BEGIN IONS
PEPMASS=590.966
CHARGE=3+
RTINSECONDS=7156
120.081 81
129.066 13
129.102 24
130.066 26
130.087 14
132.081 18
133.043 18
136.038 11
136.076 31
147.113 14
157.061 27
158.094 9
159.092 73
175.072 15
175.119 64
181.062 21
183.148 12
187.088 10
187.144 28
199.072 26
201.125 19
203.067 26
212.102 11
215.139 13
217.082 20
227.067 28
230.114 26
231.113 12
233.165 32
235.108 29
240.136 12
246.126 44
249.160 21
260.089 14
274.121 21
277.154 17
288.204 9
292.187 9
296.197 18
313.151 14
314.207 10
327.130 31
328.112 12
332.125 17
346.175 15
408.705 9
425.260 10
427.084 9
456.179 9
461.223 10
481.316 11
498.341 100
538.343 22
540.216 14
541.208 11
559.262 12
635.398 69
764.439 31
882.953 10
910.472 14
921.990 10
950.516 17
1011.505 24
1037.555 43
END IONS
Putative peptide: EDTQFISWEHPIIR (prob. 99%)
Molecular formula: C81H119N21O24
Explained intensity: 40%
Bonds covered: 7 of 13
Species: Proteus mirabilis
Peak annotations:
175.119: y1+
288.204: y2+
498.341: y4+
635.398: y5+
764.439: y6+
950.516: y7+
1037.555: y8+
158.094: y1-NH3+
481.316: y4-NH3+
227.067: b2-H2O+
328.112: b3-H2O+
456.179: b4-H2O+
217.082: a2+
120.081: imm F
159.092: imm W
Probably mixed in: SDGVTLWTQEDLLHR, 3+, precursor 590.63. Ions: b2+ 203.067, b3+ 260.089, y3+ 425.260, y4+ 538.343, y7+ 910.472

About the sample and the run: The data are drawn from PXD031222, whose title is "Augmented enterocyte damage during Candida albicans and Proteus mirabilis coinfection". Species listed for the study: Candida albicans and Proteus mirabilis HI4320. Protease for the digest: trypsin. Which instrument? Q Exactive HF.